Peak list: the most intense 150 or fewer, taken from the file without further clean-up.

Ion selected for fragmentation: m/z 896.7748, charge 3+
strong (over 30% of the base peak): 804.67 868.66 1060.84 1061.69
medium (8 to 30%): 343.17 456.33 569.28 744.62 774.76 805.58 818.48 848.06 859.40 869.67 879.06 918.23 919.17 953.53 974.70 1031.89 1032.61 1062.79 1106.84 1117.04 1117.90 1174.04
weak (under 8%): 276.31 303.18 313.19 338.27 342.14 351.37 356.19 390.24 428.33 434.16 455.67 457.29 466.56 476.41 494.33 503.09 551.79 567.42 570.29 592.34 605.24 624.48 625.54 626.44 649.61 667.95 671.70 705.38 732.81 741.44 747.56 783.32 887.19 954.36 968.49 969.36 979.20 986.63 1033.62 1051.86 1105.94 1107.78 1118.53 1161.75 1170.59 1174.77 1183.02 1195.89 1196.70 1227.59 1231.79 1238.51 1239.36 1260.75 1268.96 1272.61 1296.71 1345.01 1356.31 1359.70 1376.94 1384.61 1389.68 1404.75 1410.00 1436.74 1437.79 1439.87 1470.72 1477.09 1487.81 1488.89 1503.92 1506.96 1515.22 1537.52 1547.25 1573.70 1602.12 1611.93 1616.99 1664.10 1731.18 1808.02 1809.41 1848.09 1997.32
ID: (+43.01)-AVELLGDIVQNC(+57.02)SLEDSQIEKER
Probability correct: 90%
Calculated mass: 2687.3072 Da
Mass error: -1.7 ppm
Matched intensity: 47%
Cleavages seen: 10 of 22
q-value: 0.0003
Protein: Cytochrome b-c1 complex subunit 1, mitochondrial (UQCRC1, P31930)
Precursor neutral mass: 2687.303 Da
Peak identities: b3 343.17, b4 456.33, b4 isotope 457.29, y9++ 567.42, b5 569.28, b5 isotope 570.29, b6 626.44, b7 741.44, y12++ 747.56, y13++ 804.67, y14-H2O++ 859.40, y14++ 868.66, y15++ 918.23, b9 953.53, b9 isotope 954.36, y16++ 974.70, y8-H2O 986.63, y17++ 1031.89, y18++ 1060.84, y19++ 1117.04, y20++ 1174.04

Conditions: Species in the dataset: Homo sapiens and Mus musculus. The study asks how polyglutamine-expanded huntingtin disrupts translation, leading to ribosome pausing, collisions and eIF5A depletion in Huntington's disease models. Proteomics was done on isolated polysomes, including RNase-digested polysomes, and on detergent-resistant aggregate fractions from HD mouse brain and cultured cells. Sample conditions: method: CID, ion trap MS/MS peak list (MaxQuant). Proteins were proteolysed with trypsin. Expect fragment mass errors of up to 0.5 m/z.